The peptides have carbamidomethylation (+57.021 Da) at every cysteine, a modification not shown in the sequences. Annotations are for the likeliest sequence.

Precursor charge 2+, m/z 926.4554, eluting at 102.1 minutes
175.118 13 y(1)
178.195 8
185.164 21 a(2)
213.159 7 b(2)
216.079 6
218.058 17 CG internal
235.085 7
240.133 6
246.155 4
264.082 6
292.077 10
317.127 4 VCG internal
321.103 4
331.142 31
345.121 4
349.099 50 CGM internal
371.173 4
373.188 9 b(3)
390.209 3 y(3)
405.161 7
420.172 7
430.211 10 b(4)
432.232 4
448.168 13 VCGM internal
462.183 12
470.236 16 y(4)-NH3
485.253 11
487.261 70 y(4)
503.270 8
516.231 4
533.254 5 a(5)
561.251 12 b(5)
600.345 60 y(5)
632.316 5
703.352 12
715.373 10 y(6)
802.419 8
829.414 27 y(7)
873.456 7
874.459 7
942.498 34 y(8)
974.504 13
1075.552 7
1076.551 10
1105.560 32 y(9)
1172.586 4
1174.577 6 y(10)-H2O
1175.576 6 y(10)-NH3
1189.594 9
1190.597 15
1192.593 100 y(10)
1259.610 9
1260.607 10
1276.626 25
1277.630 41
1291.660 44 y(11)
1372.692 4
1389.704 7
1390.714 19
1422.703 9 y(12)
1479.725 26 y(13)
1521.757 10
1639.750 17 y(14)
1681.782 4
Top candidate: LVCGMVSYLNDLPSQR
Match probability: 0.99
PTMs: only the fixed ones
Elemental formula: C79H130N22O25S2
Monoisotopic mass: 1850.9019 Da
Precursor error: -3.0 ppm
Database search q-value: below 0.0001
Source protein: Peroxisomal acyl-coenzyme A oxidase 1 (ACOX1, Q15067)
Protein positions: 447-462
Protein's organism: Homo sapiens
Observed mass: 1850.896 Da
Further peaks fit a co-eluting peptide: AVCMLSNTTAVAEAWAR, charge 2, m/z 925.95; its peaks: y(2) 246.155; b(3) 331.142; y(3) 432.232; b(4) 462.183; y(4) 503.270; y(5) 632.316; y(6) 703.352; y(7) 802.419; y(8) 873.456; y(9) 974.504; y(10) 1075.552; y(11) 1189.594; y(12) 1276.626; y(13) 1389.704

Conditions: Source organism: Homo sapiens. The sample: material: retinal pigment epithelium, organelle-enriched fraction; clinical group: no AMD (Minnesota Grading System stage 1). Peptides were generated by digestion with trypsin. Recorded on Orbitrap Fusion Lumos.